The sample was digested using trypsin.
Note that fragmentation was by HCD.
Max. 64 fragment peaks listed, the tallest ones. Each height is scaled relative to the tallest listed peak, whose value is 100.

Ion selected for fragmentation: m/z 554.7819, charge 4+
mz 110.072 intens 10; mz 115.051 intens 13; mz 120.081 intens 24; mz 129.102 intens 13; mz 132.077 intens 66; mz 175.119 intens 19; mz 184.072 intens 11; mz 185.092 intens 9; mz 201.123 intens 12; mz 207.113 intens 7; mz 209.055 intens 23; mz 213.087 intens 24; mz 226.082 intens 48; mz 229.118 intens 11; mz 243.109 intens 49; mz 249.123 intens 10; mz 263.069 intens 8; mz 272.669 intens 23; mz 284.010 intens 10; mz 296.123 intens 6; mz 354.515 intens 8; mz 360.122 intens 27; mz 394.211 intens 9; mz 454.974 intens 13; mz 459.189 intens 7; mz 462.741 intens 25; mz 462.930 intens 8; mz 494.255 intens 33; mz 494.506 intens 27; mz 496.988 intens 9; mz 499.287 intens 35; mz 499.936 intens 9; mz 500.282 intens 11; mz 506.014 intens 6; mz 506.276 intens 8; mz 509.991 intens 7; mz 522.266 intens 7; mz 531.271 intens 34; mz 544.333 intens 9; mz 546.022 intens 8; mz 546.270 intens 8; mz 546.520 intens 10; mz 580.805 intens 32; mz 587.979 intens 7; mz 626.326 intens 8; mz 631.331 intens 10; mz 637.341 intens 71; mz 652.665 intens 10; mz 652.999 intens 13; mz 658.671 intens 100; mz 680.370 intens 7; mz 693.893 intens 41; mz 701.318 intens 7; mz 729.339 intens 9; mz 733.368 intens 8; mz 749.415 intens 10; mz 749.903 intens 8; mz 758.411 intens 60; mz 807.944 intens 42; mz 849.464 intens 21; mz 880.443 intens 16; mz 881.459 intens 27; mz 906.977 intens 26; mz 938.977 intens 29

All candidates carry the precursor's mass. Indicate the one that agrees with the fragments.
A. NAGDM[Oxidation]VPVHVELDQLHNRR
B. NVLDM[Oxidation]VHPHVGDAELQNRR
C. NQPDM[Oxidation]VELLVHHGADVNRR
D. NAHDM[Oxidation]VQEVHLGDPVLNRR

Answer: C

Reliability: high
Fragment annotation:
y(1): 175.119
y(4): 544.333
y(4)++: 272.669
y(7)++: 394.211
y(8)++: 462.741
y(9)++: 531.271
y(9)+++: 354.515
y(10)++: 580.805
y(11)++: 637.341
y(12)++: 693.893
y(12)+++: 462.930
y(13)++: 758.411
y(14)++: 807.944
y(15)++: 881.459
y(15)+++: 587.979
y(16)++: 938.977
y(16)+++: 626.326
y(17)+++: 658.671
y(17)++++: 494.255
b(2): 243.109
y(9)-H2O++: 522.266
y(13)-NH3++: 749.903
y(15)-CH4SO++: 849.464
y(16)-CH4SO++: 906.977
b(2)-NH3: 226.082
PD-CO internal: 185.092
VE-CO internal: 201.123
PD internal: 213.087
VE internal: 229.118
DM[Oxidation] internal: 263.069
PDM[Oxidation] internal: 360.122
PDM[Oxidation]V internal: 459.189
PDM[Oxidation]VEL internal: 701.318
imm(H): 110.072
y(17)++++ M+1: 494.506